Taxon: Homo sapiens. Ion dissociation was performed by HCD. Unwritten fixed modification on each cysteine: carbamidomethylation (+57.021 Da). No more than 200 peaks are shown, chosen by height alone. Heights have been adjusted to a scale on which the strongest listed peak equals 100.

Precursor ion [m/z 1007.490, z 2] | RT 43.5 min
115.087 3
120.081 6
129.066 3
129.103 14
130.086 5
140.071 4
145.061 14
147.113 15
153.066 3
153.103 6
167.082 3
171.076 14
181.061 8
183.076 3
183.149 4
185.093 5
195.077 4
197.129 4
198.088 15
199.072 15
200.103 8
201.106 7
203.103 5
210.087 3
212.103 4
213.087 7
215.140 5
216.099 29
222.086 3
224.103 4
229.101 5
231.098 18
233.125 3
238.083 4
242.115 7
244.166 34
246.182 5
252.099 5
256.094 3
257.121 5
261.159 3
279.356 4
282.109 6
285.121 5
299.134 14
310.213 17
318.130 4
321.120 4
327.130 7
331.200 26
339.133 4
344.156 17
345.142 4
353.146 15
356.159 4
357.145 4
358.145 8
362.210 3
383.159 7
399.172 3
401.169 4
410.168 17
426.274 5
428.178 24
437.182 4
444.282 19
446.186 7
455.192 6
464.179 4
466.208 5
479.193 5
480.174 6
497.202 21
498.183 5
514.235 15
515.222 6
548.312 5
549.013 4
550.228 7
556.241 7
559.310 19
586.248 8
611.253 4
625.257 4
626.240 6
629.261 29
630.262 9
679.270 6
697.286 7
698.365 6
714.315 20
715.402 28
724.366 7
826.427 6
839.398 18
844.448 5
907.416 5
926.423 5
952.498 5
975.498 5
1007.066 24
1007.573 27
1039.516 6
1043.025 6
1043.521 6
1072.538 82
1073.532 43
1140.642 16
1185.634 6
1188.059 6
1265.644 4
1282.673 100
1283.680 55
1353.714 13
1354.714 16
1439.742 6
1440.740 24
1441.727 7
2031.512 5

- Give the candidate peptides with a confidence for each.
  - TESGAQSAPLPMEGVDISPK - good

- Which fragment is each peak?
  internal GA 129.066, y1-18 129.103, y1-17 130.086, internal SG 145.061, y1 147.113, internal SP-18 167.082, internal SP 185.093, internal QS-18 198.088, internal AQ 200.103, internal PM-28 201.106, a2 203.103, b2-18 213.087, internal QS 216.099, internal PM 229.101, b2 231.098, y2 244.166, b3 318.130, y3 331.200, internal SGAQ 344.156, internal ESGA 345.142, b4-18 357.145, internal PME 358.145, internal EGVD 401.169, y4-18 426.274, b5-18 428.178, y4 444.282, b5 446.186, internal PMEGV 514.235, b6-18 556.241, y5 559.310, internal PMEGVD 629.261, internal PMEGVD M+1 630.262, y7-17 698.365, b8-18 714.315, y7 715.402, y8-18 826.427, y8 844.448, y9 975.498, b11 1039.516, y10 1072.538, y10 M+1 1073.532, y11 1185.634, y12-17 1265.644, y12 1282.673, y12 M+1 1283.680, y13 1353.714, y13 M+1 1354.714, y14 1440.740

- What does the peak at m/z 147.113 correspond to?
  The signal at m/z 147.113 is annotated y1: the last residue (K), charge 1+.

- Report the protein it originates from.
  Peptidyl-prolyl cis-trans isomerase FKBP4 (FKBP4, Q02790), residues 9 to 28.

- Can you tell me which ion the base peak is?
  That's y12 at m/z 1282.673, in other words the last 12 residues (PLPMEGVDISPK), charge 1+.

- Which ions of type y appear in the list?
  y1, y2, y3, y4, y5, y7, y8, y9, y10, y11, y12, y13 and y14.